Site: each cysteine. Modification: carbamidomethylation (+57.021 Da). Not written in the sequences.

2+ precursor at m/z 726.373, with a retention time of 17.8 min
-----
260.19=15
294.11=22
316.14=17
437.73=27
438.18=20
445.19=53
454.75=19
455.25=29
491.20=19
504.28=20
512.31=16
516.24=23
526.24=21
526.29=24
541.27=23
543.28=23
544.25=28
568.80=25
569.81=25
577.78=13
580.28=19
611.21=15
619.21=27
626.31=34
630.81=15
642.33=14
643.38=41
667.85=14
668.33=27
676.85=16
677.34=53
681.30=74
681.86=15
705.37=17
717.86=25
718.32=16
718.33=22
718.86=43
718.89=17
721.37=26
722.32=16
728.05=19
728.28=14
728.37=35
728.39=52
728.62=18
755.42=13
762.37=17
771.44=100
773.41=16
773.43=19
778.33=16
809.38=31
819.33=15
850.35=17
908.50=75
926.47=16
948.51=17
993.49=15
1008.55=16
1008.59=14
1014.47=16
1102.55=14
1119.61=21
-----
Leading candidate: VTDEVHQNQILR [0.99]
Mods: none; Explained intensity: 38%; Neutral mass: 1450.731 Da; Specificity: one end was not made by the enzyme; Order not shown by the fragments: V1-T2, N8-Q9, I10-R12
What each peak is:
-----
260.19=15 <unknown>
294.11=22 <unknown>
316.14=17 <b3>
437.73=27 <unknown>
438.18=20 <unknown>
445.19=53 <b4>
454.75=19 <y7++>
455.25=29 <unknown>
491.20=19 <unknown>
504.28=20 <y8++>
512.31=16 <unknown>
516.24=23 <unknown>
526.24=21 <b9++>
526.29=24 <unknown>
541.27=23 <unknown>
543.28=23 <unknown>
544.25=28 <b5>
568.80=25 <y9++>
569.81=25 <unknown>
577.78=13 <unknown>
580.28=19 <unknown>
611.21=15 <unknown>
619.21=27 <unknown>
626.31=34 <y10++>
630.81=15 <b11-NH3++>
642.33=14 <unknown>
643.38=41 <y5>
667.85=14 <unknown>
668.33=27 <y11-NH3++>
676.85=16 <unknown>
677.34=53 <unknown>
681.30=74 <b6>
681.86=15 <unknown>
705.37=17 <unknown>
717.86=25 <parent-NH3++>
718.32=16 <unknown>
718.33=22 <unknown>
718.86=43 <unknown>
718.89=17 <unknown>
721.37=26 <unknown>
722.32=16 <unknown>
728.05=19 <unknown>
728.28=14 <unknown>
728.37=35 <unknown>
728.39=52 <unknown>
728.62=18 <unknown>
755.42=13 <unknown>
762.37=17 <unknown>
771.44=100 <y6>
773.41=16 <unknown>
773.43=19 <unknown>
778.33=16 <unknown>
809.38=31 <b7>
819.33=15 <unknown>
850.35=17 <unknown>
908.50=75 <y7>
926.47=16 <unknown>
948.51=17 <unknown>
993.49=15 <unknown>
1008.55=16 <unknown>
1008.59=14 <unknown>
1014.47=16 <unknown>
1102.55=14 <unknown>
1119.61=21 <unknown>
-----

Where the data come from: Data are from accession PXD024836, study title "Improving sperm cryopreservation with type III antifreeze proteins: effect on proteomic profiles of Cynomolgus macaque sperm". Sample conditions: organism: Macaca fascicularis; material: sperm. For digestion, trypsin was used. Instrument for these spectra: timsTOF Pro.